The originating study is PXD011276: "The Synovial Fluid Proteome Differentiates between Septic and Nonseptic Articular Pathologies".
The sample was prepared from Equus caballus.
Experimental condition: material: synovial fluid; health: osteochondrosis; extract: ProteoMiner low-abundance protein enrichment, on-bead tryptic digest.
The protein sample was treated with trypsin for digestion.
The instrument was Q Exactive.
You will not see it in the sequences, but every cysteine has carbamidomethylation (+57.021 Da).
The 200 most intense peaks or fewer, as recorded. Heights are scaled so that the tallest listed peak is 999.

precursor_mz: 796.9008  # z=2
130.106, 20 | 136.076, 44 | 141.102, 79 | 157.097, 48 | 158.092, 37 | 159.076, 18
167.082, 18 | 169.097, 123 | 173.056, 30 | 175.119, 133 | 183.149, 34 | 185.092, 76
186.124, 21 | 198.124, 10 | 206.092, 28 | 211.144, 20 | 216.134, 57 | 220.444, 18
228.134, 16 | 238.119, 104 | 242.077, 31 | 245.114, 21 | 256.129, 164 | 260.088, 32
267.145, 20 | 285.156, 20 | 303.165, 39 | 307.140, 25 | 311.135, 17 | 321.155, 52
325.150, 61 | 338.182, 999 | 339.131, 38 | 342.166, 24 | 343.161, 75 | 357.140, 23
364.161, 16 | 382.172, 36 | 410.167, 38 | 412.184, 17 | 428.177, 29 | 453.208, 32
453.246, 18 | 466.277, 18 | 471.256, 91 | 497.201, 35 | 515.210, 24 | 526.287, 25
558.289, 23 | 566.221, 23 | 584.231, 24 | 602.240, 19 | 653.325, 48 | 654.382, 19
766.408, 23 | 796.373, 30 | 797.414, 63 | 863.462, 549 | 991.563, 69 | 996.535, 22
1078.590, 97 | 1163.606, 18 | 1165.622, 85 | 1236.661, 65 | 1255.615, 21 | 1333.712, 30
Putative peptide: GDSPASSKPISIDYR (prob. 0.99)
Modified residues: none
Formula: C68H109N19O25
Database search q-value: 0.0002
Protein match: Fibronectin (FN1, Q28377)
Organism: Equus caballus
Neutral mass: 1591.787 Da
Order not fixed by the main ion series: G1-D2, S11-I12
Assignments: 136.076 = imm. Y; 141.102 = internal-PA-CO; 157.097 = internal-SP-CO; 158.092 = y1-NH3; 159.076 = internal-AS; 167.082 = internal-SP-H2O; 169.097 = internal-PA; 173.056 = b2; 175.119 = y1; 183.149 = internal-PI-CO; 185.092 = internal-SP; 198.124 = internal-SK-H2O; 211.144 = internal-PI; 216.134 = internal-SK; 238.119 = internal-SPA-H2O; 242.077 = b3-H2O; 256.129 = internal-SPA; 260.088 = b3; 285.156 = internal-SSK-H2O; 303.165 = internal-SSK; 321.155 = y2-NH3; 338.182 = y2; 339.131 = b4-H2O; 343.161 = internal-SPAS; 357.140 = b4; 410.167 = b5-H2O; 428.177 = b5; 453.208 = y3; 471.256 = internal-PASSK; 497.201 = b6-H2O; 515.210 = b6; 526.287 = internal-PISID; 584.231 = b7-H2O; 602.240 = b7; 653.325 = y5; 766.408 = y6; 863.462 = y7; 991.563 = y8; 1078.590 = y9; 1165.622 = y10; 1236.661 = y11; 1255.615 = b13; 1333.712 = y12